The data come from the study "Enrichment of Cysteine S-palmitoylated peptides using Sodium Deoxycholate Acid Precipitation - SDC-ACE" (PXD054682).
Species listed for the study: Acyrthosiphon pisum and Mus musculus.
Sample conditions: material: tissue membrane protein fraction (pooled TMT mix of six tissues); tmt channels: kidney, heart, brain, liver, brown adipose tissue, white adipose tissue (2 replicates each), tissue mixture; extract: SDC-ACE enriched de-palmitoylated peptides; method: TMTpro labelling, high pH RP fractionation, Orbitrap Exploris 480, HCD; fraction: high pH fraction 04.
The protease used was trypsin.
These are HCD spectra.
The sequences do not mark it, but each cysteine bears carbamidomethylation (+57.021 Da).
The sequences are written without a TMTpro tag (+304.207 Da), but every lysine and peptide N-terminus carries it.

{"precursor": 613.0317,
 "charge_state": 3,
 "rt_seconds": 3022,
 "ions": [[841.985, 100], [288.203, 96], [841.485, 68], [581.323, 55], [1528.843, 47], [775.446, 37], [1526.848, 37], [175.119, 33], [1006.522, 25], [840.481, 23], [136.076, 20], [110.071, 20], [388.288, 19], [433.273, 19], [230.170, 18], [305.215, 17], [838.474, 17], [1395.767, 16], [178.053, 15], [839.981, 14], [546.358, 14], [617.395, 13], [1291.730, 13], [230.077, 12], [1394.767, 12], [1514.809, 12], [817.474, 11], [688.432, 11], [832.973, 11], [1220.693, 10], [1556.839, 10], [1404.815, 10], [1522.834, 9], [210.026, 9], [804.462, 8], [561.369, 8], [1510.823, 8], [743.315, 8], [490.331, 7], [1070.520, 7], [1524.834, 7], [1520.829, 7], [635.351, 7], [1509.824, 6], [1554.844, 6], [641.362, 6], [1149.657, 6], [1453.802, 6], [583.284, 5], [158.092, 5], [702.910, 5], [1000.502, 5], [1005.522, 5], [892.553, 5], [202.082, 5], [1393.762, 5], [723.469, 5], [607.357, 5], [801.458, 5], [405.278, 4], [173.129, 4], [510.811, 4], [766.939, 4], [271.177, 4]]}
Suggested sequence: QLAAEQGKDIR
Posterior probability: 99%
Also possible: nothing close
Modifications: only the fixed ones
Formula: C67[13C]14H139N19[15N]4O24
Calculated mass: 1836.0714 Da
Backbone bonds with an ion: 8 of 10
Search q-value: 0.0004
Protein: Electron transfer flavoprotein-ubiquinone oxidoreductase, mitochondrial (Etfdh, Q921G7)
Protein positions: 88-98
Taxon: Mus musculus
Peaks accounted for:
mz,ion
288.203,y(2)
775.446,b(9)^2
175.119,y(1)
433.273,b(1)
305.215,intact tag
546.358,b(2)
617.395,b(3)
1291.730,y(9)
817.474,b(5)
688.432,b(4)
1220.693,y(8)
1404.815,y(10)
1149.657,y(7)
158.092,y(1)-NH3
702.910,y(10)^2
892.553,y(5)
607.357,prec-NH3^3
405.278,a(1)
510.811,y(6)^2
766.939,b(9)-NH3^2
271.177,y(2)-NH3